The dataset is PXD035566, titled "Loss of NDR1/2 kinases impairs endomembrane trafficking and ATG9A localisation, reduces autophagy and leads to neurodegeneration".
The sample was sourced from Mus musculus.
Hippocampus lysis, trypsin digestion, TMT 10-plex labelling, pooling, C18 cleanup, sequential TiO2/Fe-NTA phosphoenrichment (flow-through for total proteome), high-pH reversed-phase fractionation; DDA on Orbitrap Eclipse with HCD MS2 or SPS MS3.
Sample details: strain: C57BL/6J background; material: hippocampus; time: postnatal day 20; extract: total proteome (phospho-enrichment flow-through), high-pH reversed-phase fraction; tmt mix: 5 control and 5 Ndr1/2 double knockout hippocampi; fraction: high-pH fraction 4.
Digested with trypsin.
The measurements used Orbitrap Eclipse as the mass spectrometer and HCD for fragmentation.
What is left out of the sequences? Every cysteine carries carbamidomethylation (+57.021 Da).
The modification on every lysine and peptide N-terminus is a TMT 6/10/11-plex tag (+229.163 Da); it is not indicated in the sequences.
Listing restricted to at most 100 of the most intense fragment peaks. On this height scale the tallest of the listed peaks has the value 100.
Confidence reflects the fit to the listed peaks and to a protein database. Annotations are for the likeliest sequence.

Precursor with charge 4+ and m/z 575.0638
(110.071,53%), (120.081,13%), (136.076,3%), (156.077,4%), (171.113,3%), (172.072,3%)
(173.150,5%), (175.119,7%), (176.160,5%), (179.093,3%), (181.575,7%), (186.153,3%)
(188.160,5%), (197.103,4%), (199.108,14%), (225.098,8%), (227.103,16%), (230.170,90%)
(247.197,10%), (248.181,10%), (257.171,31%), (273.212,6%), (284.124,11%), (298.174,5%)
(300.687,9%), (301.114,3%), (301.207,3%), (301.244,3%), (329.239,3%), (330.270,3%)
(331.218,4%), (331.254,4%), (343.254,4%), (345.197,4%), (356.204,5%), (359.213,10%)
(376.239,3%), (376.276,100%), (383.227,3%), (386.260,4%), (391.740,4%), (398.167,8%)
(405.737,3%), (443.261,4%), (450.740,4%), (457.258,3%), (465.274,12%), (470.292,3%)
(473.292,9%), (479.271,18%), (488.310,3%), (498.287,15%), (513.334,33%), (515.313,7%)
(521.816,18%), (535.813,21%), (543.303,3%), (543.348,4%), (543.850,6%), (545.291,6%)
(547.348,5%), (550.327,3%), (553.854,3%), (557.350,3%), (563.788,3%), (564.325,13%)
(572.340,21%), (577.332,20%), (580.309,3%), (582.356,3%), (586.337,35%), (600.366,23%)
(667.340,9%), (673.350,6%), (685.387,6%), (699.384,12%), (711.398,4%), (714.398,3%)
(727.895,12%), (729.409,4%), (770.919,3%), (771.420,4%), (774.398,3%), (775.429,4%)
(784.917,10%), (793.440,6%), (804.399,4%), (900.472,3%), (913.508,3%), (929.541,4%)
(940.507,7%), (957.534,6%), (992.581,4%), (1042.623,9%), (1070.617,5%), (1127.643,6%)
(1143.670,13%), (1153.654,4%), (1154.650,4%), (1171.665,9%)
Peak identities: 376.276: y1, 230.170: whole tag, 110.071: imm. H, 586.337: b8(2+), 513.334: y2, 257.171: y2(2+), 600.366: y3, 535.813: b7(2+), 577.332: b8-H2O(2+), 479.271: b6(2+), 227.103: int. PE, 498.287: b2-NH3, 199.108: int. PT, 1143.670: a8, 120.081: imm. F, 727.895: b11(2+), 699.384: b10(2+), 284.124: int. PEG, 359.213: b1, 784.917: b12(2+), 300.687: y3(2+), 1171.665: b8, 1042.623: a7, 398.167: int. PEGN, 225.098: int. SH, 940.507: b6-NH3, 515.313: b2, 957.534: b6, 793.440: b5-NH3, 356.204: y4-H2O(2+), 298.174: b3-NH3(2+), 1070.617: b7, 331.218: a1, 197.103: int. SH-CO, 729.409: y4, 929.541: a6, 1154.650: b8-NH3, 1153.654: b8-H2O, 711.398: y4-H2O, 450.740: y6(2+), 582.356: y3-H2O, 171.113: int. PT-CO, 172.072: int. GN, 900.472: y6, 563.788: y8(2+), 405.737: b5(2+), 301.114: int. EGN
Top candidate: ERPPTFLTPEGNESHK
Est. probability: 99%
Molecular formula: C96[13C]8H163N25[15N]2O31; Bond coverage: 12 of 15; Species: Mus musculus